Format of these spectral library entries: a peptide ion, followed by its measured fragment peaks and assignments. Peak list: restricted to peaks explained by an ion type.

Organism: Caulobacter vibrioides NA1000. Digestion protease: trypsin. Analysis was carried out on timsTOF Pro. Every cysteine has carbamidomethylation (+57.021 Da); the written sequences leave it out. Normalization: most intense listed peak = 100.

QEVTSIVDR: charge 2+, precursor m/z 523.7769
230.112 6% = a2; 240.096 11% = b2-H2O; 241.080 5% = b2-NH3; 258.108 4% = b2; 273.117 4% = y2-NH3
288.155 1% = internal-VTS; 290.144 8% = y2; 302.169 1% = internal-TSI; 339.163 11% = b3-H2O; 340.148 3% = b3-NH3
345.691 2% = y6++; 357.177 6% = b3; 372.185 5% = y3-NH3; 389.215 27% = y3; 401.237 1% = internal-VTSI
440.215 2% = b4-H2O; 441.195 12% = b4-NH3; 458.222 1% = b4; 485.265 1% = y4-NH3; 502.298 28% = y4
527.240 3% = b5-H2O; 571.321 2% = y5-H2O; 572.307 2% = y5-NH3; 589.330 75% = y5; 640.331 2% = b6-H2O
690.376 100% = y6; 771.439 1% = y7-H2O; 789.446 51% = y7; 854.429 2% = b8-H2O; 900.474 4% = y8-H2O
918.485 12% = y8
Chance of being right: 99%

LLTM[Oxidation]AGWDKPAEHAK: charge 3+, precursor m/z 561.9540
199.181 3% = a2; 227.178 4% = b2; 328.222 5% = b3; 355.209 5% = y3; 430.168 6% = internal-AGWD
484.244 3% = y4; 634.324 4% = y6-H2O; 652.338 30% = y6; 771.386 4% = b7-H2O; 780.433 8% = y7
1209.597 3% = y11; 1356.635 17% = y12; 1439.666 6% = y13-H2O; 1457.688 100% = y13; 1570.759 33% = y14
1683.853 9% = p
Chance of being right: 99%

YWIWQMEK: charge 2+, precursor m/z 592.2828
258.148 3% = y2-H2O; 272.175 5% = internal-WI-CO; 300.170 4% = internal-WI; 315.144 11% = internal-WQ; 322.154 48% = a2
350.150 47% = b2; 352.652 2% = y5-NH3++; 389.148 6% = internal-QME; 407.195 14% = y3; 428.229 21% = internal-IWQ
446.188 9% = internal-WQM; 463.237 3% = b3; 486.253 2% = internal-WIW; 517.244 5% = y4-H2O; 518.227 18% = y4-NH3
535.255 27% = y4; 703.329 4% = y5-H2O; 704.311 4% = y5-NH3; 721.333 75% = y5; 816.398 5% = y6-H2O
834.417 100% = y6; 1020.494 5% = y7; 1183.556 5% = p
Chance of being right: 99%

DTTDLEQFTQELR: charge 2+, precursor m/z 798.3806
217.080 41% = b2; 415.147 24% = b4-H2O; 417.246 68% = y3; 433.156 100% = b4; 452.239 20% = y7-H2O++
528.276 35% = y4-NH3; 546.241 34% = b5; 646.351 85% = y5; 675.278 84% = b6; 793.426 95% = y6
921.475 97% = y7; 933.395 17% = b8-NH3; 1050.520 56% = y8
Chance of being right: 99%